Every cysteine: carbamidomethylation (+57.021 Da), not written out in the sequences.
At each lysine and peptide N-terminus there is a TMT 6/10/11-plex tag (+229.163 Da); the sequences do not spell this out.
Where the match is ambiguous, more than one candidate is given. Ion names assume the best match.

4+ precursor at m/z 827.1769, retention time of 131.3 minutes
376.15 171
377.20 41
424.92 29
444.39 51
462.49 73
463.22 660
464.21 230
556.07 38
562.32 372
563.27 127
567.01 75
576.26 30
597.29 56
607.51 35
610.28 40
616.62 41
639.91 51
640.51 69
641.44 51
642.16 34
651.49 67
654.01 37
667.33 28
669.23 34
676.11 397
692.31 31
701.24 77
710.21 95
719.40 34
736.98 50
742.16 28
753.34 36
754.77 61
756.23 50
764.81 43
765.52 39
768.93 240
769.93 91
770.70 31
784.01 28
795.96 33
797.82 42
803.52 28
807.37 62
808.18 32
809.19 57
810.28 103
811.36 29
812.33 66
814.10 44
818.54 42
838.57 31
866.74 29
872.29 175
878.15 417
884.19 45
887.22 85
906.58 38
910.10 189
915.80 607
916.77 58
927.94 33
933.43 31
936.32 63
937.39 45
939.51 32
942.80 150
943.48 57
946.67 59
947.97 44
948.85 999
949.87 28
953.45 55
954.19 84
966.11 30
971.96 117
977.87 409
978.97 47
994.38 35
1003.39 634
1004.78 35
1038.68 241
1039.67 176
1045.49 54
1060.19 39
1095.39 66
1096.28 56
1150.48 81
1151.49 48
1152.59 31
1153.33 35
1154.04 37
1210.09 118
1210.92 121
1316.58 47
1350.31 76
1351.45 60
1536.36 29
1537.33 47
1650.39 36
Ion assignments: 376.15 (y1 +K); 463.22 (y2 +S); 562.32 (y3 +V); 887.22 (y6 +PDL); 764.81 (y12^2); 807.37 (b4); 936.32 (b5 +E); 1150.48 (b7 +TI); 768.93 (b10^2 +EAW); 1003.39 (b14^2); 1038.68 (b15^2 +A); 1210.09 (b18^2 +NDN); 377.20 (y1 M+1); 464.21 (y2 M+1); 563.27 (y3 M+1); 808.18 (b4 M+1); 937.39 (b5 M+1); 1151.49 (b7 M+1)
Ranking:
1. YNNWETIEAWIQQVANDNPDLVSK (strong)
Modifications: only the fixed ones | Precursor error: +0.5 ppm | Matched intensity: 32% | Backbone bonds with an ion: 11 of 23 | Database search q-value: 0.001 | Source protein: Carboxypeptidase B (Cpb1, B2RS76) | Residues: 117-140 | Measured neutral mass: 3304.678 Da | Order not shown by the fragments: Y1-W4, T6-I7, E8-W10, I11-Q12, Q13-V14, N16-N18, P19-L21

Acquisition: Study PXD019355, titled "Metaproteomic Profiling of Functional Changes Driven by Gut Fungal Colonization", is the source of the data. Source species: Mus musculus. Sample conditions: material: jejunal tissue. Proteins were digested with trypsin. MS/MS on Orbitrap Fusion Lumos, fragmentation by CID. Fragments were measured at unit resolution, so match them within 0.5 m/z.